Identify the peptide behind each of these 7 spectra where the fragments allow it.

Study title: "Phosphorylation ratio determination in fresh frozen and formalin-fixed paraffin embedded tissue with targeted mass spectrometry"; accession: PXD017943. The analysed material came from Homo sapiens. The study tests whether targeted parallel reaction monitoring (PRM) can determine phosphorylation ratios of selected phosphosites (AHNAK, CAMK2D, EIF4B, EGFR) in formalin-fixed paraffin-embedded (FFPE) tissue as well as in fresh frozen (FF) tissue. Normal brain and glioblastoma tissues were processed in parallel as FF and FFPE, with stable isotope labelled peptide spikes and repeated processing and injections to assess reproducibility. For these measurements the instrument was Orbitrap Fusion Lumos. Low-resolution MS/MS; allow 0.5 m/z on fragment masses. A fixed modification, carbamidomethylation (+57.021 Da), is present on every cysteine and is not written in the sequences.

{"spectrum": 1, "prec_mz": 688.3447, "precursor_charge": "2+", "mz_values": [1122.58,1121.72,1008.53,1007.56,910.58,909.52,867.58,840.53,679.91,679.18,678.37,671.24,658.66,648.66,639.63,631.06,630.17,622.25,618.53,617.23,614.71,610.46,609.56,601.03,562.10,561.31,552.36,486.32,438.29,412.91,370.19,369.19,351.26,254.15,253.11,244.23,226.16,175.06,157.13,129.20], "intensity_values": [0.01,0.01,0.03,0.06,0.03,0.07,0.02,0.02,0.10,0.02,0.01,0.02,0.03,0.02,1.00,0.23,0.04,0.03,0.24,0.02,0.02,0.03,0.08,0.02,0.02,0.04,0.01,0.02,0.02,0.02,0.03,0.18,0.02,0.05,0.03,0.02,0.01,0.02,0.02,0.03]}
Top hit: not identified

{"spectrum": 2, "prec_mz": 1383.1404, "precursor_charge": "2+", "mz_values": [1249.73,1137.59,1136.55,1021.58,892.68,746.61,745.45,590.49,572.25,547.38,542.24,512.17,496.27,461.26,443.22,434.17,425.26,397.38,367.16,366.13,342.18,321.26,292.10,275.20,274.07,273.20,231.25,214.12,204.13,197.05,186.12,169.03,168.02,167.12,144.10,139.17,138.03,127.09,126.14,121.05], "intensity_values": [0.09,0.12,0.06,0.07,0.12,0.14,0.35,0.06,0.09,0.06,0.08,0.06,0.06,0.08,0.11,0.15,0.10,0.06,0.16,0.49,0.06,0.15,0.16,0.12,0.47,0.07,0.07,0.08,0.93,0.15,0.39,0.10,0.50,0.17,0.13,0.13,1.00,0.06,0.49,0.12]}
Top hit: unknown

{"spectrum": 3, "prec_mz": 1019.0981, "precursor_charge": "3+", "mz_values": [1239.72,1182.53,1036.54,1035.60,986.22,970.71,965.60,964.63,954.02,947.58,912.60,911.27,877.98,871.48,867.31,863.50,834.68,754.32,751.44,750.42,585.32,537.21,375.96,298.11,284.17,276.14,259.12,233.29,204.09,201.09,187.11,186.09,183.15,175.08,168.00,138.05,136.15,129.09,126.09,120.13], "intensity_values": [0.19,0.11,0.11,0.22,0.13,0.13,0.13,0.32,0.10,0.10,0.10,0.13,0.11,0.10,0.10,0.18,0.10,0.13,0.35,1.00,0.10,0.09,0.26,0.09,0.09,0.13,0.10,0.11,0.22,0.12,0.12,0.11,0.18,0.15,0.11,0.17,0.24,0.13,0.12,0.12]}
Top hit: unassigned

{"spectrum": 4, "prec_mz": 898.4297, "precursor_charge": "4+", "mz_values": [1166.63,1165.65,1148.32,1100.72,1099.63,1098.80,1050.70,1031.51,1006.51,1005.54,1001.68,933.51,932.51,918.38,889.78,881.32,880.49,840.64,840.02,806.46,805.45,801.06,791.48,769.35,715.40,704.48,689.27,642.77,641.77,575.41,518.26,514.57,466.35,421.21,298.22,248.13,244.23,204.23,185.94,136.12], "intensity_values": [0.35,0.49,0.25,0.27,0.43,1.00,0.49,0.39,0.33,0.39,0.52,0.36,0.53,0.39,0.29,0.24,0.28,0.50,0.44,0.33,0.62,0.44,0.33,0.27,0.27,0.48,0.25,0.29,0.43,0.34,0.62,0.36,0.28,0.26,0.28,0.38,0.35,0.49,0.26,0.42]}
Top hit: unidentified

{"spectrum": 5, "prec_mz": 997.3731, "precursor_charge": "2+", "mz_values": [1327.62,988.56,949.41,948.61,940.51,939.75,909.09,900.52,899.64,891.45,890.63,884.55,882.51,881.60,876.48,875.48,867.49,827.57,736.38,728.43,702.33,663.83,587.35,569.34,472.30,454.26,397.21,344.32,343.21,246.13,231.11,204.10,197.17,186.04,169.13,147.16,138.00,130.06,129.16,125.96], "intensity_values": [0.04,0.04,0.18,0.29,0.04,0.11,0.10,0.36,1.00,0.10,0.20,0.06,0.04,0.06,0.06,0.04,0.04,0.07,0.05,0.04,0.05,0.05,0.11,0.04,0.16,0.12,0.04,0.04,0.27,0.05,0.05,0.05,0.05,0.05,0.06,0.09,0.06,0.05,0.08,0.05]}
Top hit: no confident match

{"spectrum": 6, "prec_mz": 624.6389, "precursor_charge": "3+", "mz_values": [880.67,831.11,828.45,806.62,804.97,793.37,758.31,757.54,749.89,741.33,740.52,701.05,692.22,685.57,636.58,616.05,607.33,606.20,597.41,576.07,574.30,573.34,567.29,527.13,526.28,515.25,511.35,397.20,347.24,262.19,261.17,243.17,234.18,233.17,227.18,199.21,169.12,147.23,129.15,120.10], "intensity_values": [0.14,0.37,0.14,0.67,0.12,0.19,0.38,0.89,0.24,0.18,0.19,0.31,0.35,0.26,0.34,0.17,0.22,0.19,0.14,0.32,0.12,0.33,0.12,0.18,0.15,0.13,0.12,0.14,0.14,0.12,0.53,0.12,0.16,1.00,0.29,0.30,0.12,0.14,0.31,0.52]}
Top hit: LFLEGEKESVS(ph)PESLK (high, 95%)
Identified fragments:
mz,ion
147.23,y1
347.24,y3
573.34,y5
740.52,y6
685.57,y12²⁺
749.89,y13²⁺
806.62,y14²⁺
261.17,b2
567.29,b10²⁺
129.15,y1-H2O
828.45,y8-H3PO4
636.58,y12-H3PO4²⁺
701.05,y13-H3PO4²⁺
831.11,y15-H3PO4²⁺
233.17,a2
243.17,b2-H2O or y2-NH3
120.10,immonium F
574.30,y5 iso1

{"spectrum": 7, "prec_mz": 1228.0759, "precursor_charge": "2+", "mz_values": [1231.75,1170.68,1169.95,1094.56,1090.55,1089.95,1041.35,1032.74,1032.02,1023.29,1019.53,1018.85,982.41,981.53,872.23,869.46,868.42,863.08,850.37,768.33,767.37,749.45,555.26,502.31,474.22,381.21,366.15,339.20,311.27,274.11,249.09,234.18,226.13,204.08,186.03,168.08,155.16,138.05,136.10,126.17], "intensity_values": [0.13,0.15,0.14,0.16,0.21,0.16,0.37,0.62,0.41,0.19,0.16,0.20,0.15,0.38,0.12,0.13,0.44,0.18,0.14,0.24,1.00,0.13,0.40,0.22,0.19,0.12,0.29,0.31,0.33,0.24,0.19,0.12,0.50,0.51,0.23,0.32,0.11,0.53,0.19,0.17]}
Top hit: YLPGAITS(ph)PDEHILTPDSSFSK (low, 55%) / YLPGAIT(ph)SPDEHILTPDSSFSK (low, 45%)
The site of the modification is ambiguous.
Identified fragments under the best match:
mz,ion
234.18,y2
381.21,y3
555.26,y5
767.37,y7
868.42,y8
981.53,y9
1094.56,y10
1231.75,y11
1089.95,y20²⁺
502.31,b5
749.45,y7-H2O
850.37,y8-H2O
249.09,a2
474.22,a5
1041.35,y19²⁺ or y20-H3PO4²⁺
768.33,y7 iso1
869.46,y8 iso1
982.41,y9 iso1